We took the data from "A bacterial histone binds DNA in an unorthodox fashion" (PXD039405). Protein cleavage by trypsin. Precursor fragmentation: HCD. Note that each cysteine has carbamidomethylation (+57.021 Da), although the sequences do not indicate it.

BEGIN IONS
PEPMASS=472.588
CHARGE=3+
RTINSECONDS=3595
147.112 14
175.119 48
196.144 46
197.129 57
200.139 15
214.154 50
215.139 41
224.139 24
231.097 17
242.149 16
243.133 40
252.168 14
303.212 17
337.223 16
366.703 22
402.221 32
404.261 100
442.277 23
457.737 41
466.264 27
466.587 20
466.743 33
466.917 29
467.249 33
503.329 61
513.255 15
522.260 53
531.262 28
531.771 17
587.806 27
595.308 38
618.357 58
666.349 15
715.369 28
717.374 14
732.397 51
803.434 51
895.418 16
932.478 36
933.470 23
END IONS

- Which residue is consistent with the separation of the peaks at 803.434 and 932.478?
  The peaks are 129.044 apart, matching glutamate (E) with residue mass 129.043.

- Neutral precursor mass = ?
  Evaluating 3 × (m/z − 1.00728) gives 1414.742 Da.

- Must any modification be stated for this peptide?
  No modification to report.

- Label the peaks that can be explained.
  175.119 (y1+), 303.212 (y2+), 404.261 (y3+), 503.329 (y4+), 252.168 (y4++), 618.357 (y5+), 732.397 (y6+), 366.703 (y6++), 803.434 (y7+), 402.221 (y7++), 932.478 (y8+), 466.743 (y8++), 531.262 (y9++), 587.806 (y10++), 242.149 (b2+), 715.369 (y6-NH3+), 457.737 (y8-H2O++), 522.260 (y9-H2O++), 224.139 (b2-H2O+), 337.223 (b3-H2O+), 466.264 (b4-H2O+), 467.249 (b4-NH3+), 595.308 (b5-H2O+), 666.349 (b6-H2O+), 895.418 (b8-H2O+), 214.154 (a2+), 466.587 (precursor-H2O+++), 215.139 (internal-LE-CO), 243.133 (internal-LE), 466.917 (precursor-H2O+++ iso1)

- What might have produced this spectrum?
  1. QILEEANDVTKR (near certain, 99%)